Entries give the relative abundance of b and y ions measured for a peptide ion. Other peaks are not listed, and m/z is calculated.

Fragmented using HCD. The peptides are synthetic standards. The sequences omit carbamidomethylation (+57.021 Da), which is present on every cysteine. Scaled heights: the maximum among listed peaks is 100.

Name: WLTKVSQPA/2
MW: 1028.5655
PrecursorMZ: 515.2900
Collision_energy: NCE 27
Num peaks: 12
187.108 100 y_2+
300.171 11 b_2+
315.166 4 y_3+
401.218 4 b_3+
470.766 13 b_8++
529.313 3 b_4+
628.382 10 b_5+
629.362 7 y_6+
715.414 5 b_6+
730.409 44 y_7+
843.472 46 b_7+
843.493 46 y_8+

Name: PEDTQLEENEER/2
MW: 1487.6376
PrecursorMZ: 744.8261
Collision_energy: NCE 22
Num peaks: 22
175.119 19 y_1+
227.103 70 b_2+
304.162 30 y_2+
342.130 58 b_3+
433.204 8 y_3+
443.177 37 b_4+
547.247 29 y_4+
571.236 57 b_5+
676.290 46 y_5+
684.320 52 b_6+
696.300 7 y_11++
805.332 100 y_6+
813.362 21 b_7+
918.416 92 y_7+
942.405 11 b_8+
1046.475 35 y_8+
1056.448 6 b_9+
1147.523 32 y_9+
1185.491 14 b_10+
1262.550 65 y_10+
1314.533 5 b_11+
1391.592 15 y_11+

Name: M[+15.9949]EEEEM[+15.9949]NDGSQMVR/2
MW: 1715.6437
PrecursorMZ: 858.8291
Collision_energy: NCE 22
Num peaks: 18
175.119 79 y_1+
274.187 31 y_2+
277.085 91 b_2+
405.228 25 y_3+
406.128 41 b_3+
533.286 21 y_4+
535.170 40 b_4+
664.213 64 b_5+
677.340 36 y_6+
720.790 66 y_12++
792.367 24 y_7+
811.248 25 b_6+
906.410 62 y_8+
1053.445 92 y_9+
1182.488 100 y_10+
1311.530 40 y_11+
1440.573 66 y_12+
1542.539 35 b_13+

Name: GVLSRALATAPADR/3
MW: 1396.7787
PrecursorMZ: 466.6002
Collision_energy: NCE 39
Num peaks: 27
157.097 21 b_2+
175.119 92 y_1+
181.095 1 y_3++
229.622 51 y_4++
265.140 1 y_5++
270.181 3 b_3+
290.146 9 y_2+
349.221 1 b_7++
361.183 32 y_3+
384.740 1 b_8++
435.264 1 b_9++
458.236 100 y_4+
513.314 7 b_5+
521.294 2 y_10++
529.273 18 y_5+
564.810 16 y_11++
584.352 10 b_6+
612.341 15 b_13++
621.352 44 y_12++
630.321 16 y_6+
697.436 8 b_7+
701.358 11 y_7+
768.473 8 b_8+
814.442 3 y_8+
869.520 4 b_9+
885.479 5 y_9+
940.557 1 b_10+

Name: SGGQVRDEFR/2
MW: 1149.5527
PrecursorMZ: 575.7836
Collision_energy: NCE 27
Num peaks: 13
145.061 3 b_2+
175.119 18 y_1+
202.082 2 b_3+
322.187 100 y_2+
330.141 7 b_4+
429.209 2 b_5+
451.230 35 y_3+
503.757 3 y_8++
566.257 11 y_4+
585.310 5 b_6+
700.337 44 b_7+
829.380 97 b_8+
976.448 19 b_9+

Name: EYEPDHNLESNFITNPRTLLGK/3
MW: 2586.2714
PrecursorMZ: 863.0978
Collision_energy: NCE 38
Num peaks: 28
147.113 23 y_1+
204.134 43 y_2+
293.113 22 b_2+
317.218 12 y_3+
392.756 7 y_7++
422.156 6 b_3+
430.302 3 y_4+
449.777 4 y_8++
500.301 5 y_9++
531.350 4 y_5+
664.773 3 b_11++
687.451 3 y_6+
771.294 7 b_6+
784.504 52 y_7+
885.337 10 b_7+
898.547 31 y_8+
998.421 8 b_8+
999.595 100 y_9+
1112.679 31 y_10+
1127.464 6 b_9+
1214.496 4 b_10+
1259.747 11 y_11+
1328.539 12 b_11+
1373.790 4 y_12+
1460.822 8 y_13+
1475.607 3 b_12+
1589.865 6 y_14+
1702.949 3 y_15+

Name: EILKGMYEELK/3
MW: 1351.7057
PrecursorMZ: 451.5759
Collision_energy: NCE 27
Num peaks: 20
147.113 25 y_1+
243.134 4 b_2+
259.645 1 y_4++
260.197 46 y_2+
341.176 23 y_5++
389.239 25 y_3+
406.697 1 y_6++
435.207 2 y_7++
499.255 88 y_8++
518.282 84 y_4+
541.334 1 b_5+
555.797 77 y_9++
612.339 4 y_10++
672.375 1 b_6+
681.345 100 y_5+
812.386 6 y_6+
835.438 1 b_7+
869.407 55 y_7+
964.481 2 b_8+
997.502 3 y_8+

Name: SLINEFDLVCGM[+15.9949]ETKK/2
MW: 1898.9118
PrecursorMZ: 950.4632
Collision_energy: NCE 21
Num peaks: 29
147.113 15 y_1+
201.123 30 b_2+
275.208 11 y_2+
314.207 19 b_3+
376.255 15 y_3+
428.250 12 b_4+
505.298 12 y_4+
557.293 33 b_5+
672.320 10 y_11++
704.361 23 b_6+
709.355 29 y_6+
736.842 14 y_12++
793.863 99 y_13++
819.388 47 b_7+
850.405 87 y_14++
869.386 100 y_7+
906.947 10 y_15++
932.472 43 b_8+
968.454 55 y_8+
1031.541 26 b_9+
1081.538 54 y_9+
1191.571 10 b_10+
1196.565 48 y_10+
1343.633 65 y_11+
1395.628 8 b_12+
1472.676 17 y_12+
1524.671 9 b_13+
1586.719 24 y_13+
1753.813 11 b_15+